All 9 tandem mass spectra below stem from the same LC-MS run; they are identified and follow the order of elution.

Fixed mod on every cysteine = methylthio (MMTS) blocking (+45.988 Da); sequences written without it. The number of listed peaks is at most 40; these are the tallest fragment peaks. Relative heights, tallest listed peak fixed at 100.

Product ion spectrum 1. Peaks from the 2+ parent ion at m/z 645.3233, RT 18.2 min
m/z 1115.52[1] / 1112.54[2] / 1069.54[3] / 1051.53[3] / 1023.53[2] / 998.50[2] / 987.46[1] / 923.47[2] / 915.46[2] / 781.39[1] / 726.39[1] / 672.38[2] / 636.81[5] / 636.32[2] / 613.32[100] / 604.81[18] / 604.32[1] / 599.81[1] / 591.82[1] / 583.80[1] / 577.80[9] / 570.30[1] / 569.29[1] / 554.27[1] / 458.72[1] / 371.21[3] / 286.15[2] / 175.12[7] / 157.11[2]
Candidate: RAM[Oxidation]NEINAAQR (prob. 90%)
Modifications: oxidation on M3
Identified fragments: y1-H2O = 157.11, y1 = 175.12, y2-NH3 = 286.15, b8 2+ = 458.72, b5-CH4SO = 554.27, prec-CH4SO 2+ = 613.32, prec-H2O 2+ = 636.32, prec-NH3 2+ = 636.81, y6 = 672.38, b7-CH4SO = 781.39, y8 = 915.46, b9-CH4SO = 923.47, b9 = 987.46, y9-CH4SO = 998.50, b10-CH4SO = 1051.53, y10-CH4SO = 1069.54, b10 = 1115.52

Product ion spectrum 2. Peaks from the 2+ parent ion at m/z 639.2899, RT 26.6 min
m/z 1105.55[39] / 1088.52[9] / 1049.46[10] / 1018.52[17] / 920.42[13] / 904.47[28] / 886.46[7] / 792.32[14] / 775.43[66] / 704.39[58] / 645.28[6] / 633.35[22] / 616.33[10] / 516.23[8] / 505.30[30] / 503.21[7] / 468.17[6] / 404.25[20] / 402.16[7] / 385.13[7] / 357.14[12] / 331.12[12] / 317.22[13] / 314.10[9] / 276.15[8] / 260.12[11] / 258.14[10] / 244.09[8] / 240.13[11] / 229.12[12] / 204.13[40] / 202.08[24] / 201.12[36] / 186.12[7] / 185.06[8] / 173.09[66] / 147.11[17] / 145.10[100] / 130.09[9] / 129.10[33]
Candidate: DLEKEEEEEK (prob. 99%)
Modifications: none
Identified fragments: y1-H2O = 129.10, y1-NH3 = 130.09, y1 = 147.11, a2 = 201.12, b2 = 229.12, y2-H2O = 258.14, y2 = 276.15, y4-H2O = 516.23, y5-H2O = 645.28, y6 = 792.32, y7 = 920.42, y8 = 1049.46
Apparently also in the isolation window: TASNEAAQTSIGK (2+), giving b2 = 173.09, y2 = 204.13, b3 = 260.12, y3 = 317.22, y4 = 404.25, b5 = 503.21, y5 = 505.30, y6 = 633.35, y7 = 704.39, y8 = 775.43, y9 = 904.47, y10 = 1018.52, y11 = 1105.55

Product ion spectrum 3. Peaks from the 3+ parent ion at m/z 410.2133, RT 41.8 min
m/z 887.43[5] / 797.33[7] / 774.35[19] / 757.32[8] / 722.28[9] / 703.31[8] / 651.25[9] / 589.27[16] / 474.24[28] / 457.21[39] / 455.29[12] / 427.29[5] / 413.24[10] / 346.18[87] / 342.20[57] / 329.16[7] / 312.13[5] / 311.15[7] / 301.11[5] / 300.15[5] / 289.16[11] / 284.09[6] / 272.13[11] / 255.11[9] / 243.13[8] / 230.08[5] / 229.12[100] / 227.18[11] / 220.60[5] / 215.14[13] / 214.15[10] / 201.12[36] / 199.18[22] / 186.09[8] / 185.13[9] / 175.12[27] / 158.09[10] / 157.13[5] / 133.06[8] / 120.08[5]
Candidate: VEIIANDQGNR (prob. 99%)
Modifications: none
Identified fragments: internal IA-CO = 157.13, y1-NH3 = 158.09, y1 = 175.12, internal IA = 185.13, internal AN = 186.09, internal II-CO = 199.18, a2 = 201.12, internal EI-CO = 215.14, internal II = 227.18, b2 = 229.12, internal ND = 230.08, internal EI = 243.13, y2-NH3 = 272.13, y2 = 289.16, internal AND = 301.11, y3-NH3 = 329.16, b3 = 342.20, y3 = 346.18, a4 = 427.29, b4 = 455.29, y4-NH3 = 457.21, y4 = 474.24, y5 = 589.27, y6 = 703.31, y7-NH3 = 757.32, y7 = 774.35, y8 = 887.43

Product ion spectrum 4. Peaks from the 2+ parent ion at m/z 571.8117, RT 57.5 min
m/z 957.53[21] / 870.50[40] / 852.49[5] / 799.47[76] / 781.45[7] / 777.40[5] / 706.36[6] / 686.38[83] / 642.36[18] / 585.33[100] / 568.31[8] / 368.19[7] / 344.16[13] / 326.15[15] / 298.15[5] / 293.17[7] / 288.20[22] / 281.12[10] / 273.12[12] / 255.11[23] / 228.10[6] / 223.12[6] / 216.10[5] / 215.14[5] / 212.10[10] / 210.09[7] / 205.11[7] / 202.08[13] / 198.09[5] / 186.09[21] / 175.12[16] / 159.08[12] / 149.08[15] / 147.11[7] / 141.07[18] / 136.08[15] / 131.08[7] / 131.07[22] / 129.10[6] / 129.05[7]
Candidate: GGASALTPAELR (prob. 99%)
Modifications: none
Identified fragments: internal AS-CO = 131.08, internal AS-H2O = 141.07, internal AS = 159.08, y1 = 175.12, b3 = 186.09, internal GAS-H2O = 198.09, internal LT = 215.14, internal GAS = 216.10, b4-H2O = 255.11, b4 = 273.12, y2 = 288.20, b5-H2O = 326.15, b5 = 344.16, y5-NH3 = 568.31, y5 = 585.33, y6 = 686.38, y7-H2O = 781.45, y7 = 799.47, y8-H2O = 852.49, y8 = 870.50, y9 = 957.53

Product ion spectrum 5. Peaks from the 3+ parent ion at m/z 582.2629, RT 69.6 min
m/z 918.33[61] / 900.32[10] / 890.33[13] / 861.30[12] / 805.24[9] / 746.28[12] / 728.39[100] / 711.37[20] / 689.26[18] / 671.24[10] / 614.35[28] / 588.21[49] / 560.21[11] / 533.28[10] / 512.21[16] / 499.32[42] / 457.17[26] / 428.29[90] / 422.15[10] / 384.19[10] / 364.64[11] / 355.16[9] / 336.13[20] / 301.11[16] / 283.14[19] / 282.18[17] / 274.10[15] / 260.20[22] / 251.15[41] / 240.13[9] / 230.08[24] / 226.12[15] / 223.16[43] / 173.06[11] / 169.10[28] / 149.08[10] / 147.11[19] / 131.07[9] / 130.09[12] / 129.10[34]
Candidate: HICGMTGDGVNDAPALK (prob. 99%)
Modifications: only the fixed ones
Identified fragments: y1-H2O = 129.10, y1-NH3 = 130.09, y1 = 147.11, internal AP = 169.10, internal GD = 173.06, a2 = 223.16, internal ND = 230.08, internal APA = 240.13, b2 = 251.15, y2 = 260.20, internal TGD = 274.10, internal PAL = 282.18, internal NDA = 301.11, b6-H2O 2+ = 336.13, internal DAPA = 355.16, b7-H2O 2+ = 364.64, b8-H2O 2+ = 422.15, y4 = 428.29, b4 = 457.17, y5 = 499.32, a5 = 560.21, b5 = 588.21, y6 = 614.35, b6-H2O = 671.24, b6 = 689.26, y7-NH3 = 711.37, y7 = 728.39, b7 = 746.28, b8 = 861.30, a9 = 890.33, b9-H2O = 900.32, b9 = 918.33

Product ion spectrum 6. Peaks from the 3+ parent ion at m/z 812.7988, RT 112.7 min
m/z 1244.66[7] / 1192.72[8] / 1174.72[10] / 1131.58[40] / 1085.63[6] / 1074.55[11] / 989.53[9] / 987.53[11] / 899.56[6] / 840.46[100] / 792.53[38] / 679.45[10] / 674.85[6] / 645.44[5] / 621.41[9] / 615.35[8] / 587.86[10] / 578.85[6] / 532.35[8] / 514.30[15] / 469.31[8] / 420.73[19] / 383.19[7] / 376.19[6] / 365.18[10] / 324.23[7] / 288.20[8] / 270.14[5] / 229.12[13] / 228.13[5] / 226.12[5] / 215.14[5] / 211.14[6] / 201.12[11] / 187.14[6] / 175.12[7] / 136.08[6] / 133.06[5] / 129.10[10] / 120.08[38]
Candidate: KLNLPILPTTTIGSFPQTPELR (prob. 99%)
Modifications: none
Identified fragments: Imm-F = 120.08, y1 = 175.12, internal TI-CO = 187.14, internal LP = 211.14, internal TI = 215.14, internal PQ = 226.12, internal LN = 228.13, y2 = 288.20, internal LPI = 324.23, y7 2+ = 420.73, b4 = 469.31, y4 = 514.30, b11-H2O 2+ = 587.86, y5 = 615.35, b6 = 679.45, b7 = 792.53, y7 = 840.46, y8 = 987.53, y9 = 1074.55, y10 = 1131.58, b11-H2O = 1174.72, b11 = 1192.72, y11 = 1244.66

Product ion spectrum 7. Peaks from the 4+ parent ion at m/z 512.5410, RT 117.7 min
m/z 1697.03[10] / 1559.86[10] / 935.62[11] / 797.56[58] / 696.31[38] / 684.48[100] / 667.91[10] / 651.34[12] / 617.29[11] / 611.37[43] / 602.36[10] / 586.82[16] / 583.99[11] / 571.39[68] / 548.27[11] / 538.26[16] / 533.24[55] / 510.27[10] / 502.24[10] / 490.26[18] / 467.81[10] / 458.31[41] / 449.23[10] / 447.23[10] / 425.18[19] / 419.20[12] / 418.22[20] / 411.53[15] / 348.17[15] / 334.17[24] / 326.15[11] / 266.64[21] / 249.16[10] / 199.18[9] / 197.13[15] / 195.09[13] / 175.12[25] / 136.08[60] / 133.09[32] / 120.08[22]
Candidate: QLGHNYIGTEHLLLGLLR (prob. 90%)
Modifications: none
Identified fragments: Imm-Y = 136.08, y1 = 175.12, internal GH = 195.09, b5-H2O 2+ = 266.64, b6-H2O 2+ = 348.17, b4-H2O = 418.22, b4-NH3 = 419.20, internal GTEH = 425.18, y4 = 458.31, y8 2+ = 467.81, b5-NH3 = 533.24, y5 = 571.39, y11-H2O 2+ = 602.36, y11 2+ = 611.37, b11-NH3 2+ = 617.29, y12 2+ = 667.91, y6 = 684.48, b6-NH3 = 696.31, y7 = 797.56

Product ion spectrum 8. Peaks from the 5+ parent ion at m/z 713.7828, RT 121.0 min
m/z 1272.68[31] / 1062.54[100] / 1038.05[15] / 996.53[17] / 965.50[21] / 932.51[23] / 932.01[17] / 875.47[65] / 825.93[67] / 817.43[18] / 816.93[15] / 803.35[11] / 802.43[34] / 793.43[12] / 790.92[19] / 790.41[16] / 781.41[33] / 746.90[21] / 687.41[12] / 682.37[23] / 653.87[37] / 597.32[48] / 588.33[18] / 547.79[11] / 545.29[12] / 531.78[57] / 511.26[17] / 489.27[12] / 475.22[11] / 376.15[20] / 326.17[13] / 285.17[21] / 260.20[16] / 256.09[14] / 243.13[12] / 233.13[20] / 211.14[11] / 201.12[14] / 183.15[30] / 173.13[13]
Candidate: RQPEGPKPGFVLGESAVLETVTPIPYDVVNDLK (prob. 99%)
Modifications: none
Identified fragments: internal TV-CO = 173.13, internal PI-CO = 183.15, internal TV = 201.12, internal PI = 211.14, internal LE = 243.13, y2 = 260.20, b2 = 285.17, internal PYD = 376.15, internal PYDV = 475.22, y4 = 489.27, b4 = 511.26, y9 2+ = 531.78, b10 2+ = 547.79, y5 = 588.33, b11 2+ = 597.32, b12 2+ = 653.87, b13 2+ = 682.37, b14 2+ = 746.90, b15-H2O 2+ = 781.41, b15 2+ = 790.41, b15 2+ iso1 = 790.92, b7 = 793.43, y7 = 802.43, b16-H2O 2+ = 816.93, b16-H2O 2+ iso1 = 817.43, b16 2+ = 825.93, b17 2+ = 875.47, b18 2+ = 932.01, b18 2+ iso1 = 932.51, y8 = 965.50, b19 2+ = 996.53, b20-H2O 2+ = 1038.05, y9 = 1062.54, y11 = 1272.68

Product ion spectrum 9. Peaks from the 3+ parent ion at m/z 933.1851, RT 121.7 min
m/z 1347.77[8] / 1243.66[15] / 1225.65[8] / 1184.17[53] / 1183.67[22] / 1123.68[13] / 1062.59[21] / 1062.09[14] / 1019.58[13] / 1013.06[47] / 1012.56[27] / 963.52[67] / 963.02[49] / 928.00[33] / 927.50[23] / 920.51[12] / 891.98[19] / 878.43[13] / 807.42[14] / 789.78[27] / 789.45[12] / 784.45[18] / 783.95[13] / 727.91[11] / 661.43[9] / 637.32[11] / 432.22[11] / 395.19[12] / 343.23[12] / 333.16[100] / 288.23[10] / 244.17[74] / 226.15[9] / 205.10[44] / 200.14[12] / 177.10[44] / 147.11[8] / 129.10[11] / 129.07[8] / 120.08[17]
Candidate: GFQVPPAELEGILVSHPLITDAAVVPK (prob. 90%)
Modifications: none
Identified fragments: Imm-F = 120.08, y1-H2O = 129.10, y1 = 147.11, a2 = 177.10, b2 = 205.10, y2-H2O = 226.15, y2 = 244.17, b3 = 333.16, y3 = 343.23, internal PPAE = 395.19, b4 = 432.22, internal PPAELE = 637.32, prec-NH3 3+ = 927.50, y11 = 1123.68, y23 2+ = 1183.67, y23 2+ iso1 = 1184.17, y13 = 1347.77

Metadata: The sample derives from Marchantia polymorpha. Digestion of the proteins employed trypsin. Fragment spectra were generated by HCD and measured on Orbitrap Exploris 480.